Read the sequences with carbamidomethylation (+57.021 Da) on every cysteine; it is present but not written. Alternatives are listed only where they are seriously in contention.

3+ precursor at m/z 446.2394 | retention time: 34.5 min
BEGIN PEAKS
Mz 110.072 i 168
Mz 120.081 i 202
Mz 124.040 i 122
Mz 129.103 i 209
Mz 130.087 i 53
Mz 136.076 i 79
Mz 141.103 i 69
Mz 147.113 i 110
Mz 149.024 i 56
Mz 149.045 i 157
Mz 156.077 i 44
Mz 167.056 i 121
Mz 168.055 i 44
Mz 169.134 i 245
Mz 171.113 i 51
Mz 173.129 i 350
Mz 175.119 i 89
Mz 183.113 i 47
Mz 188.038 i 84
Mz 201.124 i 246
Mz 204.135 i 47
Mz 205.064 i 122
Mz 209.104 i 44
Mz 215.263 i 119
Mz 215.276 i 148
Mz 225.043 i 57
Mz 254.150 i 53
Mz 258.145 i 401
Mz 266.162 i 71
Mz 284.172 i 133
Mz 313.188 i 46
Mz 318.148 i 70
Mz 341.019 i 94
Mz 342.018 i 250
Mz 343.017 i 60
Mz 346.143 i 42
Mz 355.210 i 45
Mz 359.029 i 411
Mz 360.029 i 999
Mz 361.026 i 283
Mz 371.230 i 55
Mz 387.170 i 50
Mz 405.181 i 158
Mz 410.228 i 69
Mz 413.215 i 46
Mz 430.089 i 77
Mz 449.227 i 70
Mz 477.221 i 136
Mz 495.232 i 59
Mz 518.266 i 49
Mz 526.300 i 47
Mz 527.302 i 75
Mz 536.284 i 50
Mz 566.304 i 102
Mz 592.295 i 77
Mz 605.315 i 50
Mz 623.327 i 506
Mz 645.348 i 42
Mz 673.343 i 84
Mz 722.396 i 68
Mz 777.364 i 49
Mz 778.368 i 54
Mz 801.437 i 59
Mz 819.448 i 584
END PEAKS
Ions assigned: 110.07 immonium H; 129.10 y1-18; 130.09 y1-17; 147.11 y1; 173.13 a2; 183.11 b2-18; 201.12 b2; 254.15 int(PVG); 258.15 int(SLG); 266.16 y2-18; 284.17 y2; 318.15 int(LGM(+15.99)); 355.21 y3; 371.23 b4; 405.18 int(SLGM(+15.99)); 410.23 y8^2; 518.27 b5; 536.28 int(PVGPNA); 566.30 y5; 623.33 y6; 722.40 y7; 819.45 y8
Candidate sequences:
* ISLGM(+15.99)PVGPNAHK | 99%
Modifications: oxidation on M5; Calculated mass: 1335.6969 Da; Precursor error: -0.4 ppm; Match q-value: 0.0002; Protein match: Splicing factor 3B subunit 2 (SF3B2, Q13435); Organism: Homo sapiens; Observed mass: 1335.696 Da; Order not fixed by the main ion series: I1-S2, L3-G4, P9-N10

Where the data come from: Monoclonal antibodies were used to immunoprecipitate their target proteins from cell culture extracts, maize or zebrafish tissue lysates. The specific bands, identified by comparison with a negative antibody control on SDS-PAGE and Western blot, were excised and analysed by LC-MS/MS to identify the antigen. Sample details: material: SDS-PAGE gel band of immunoprecipitate; treatment: immunoprecipitation with monoclonal antibody; extract: antibody pull-down, in-gel digest. The digesting enzyme was trypsin. Method used for fragmentation: HCD.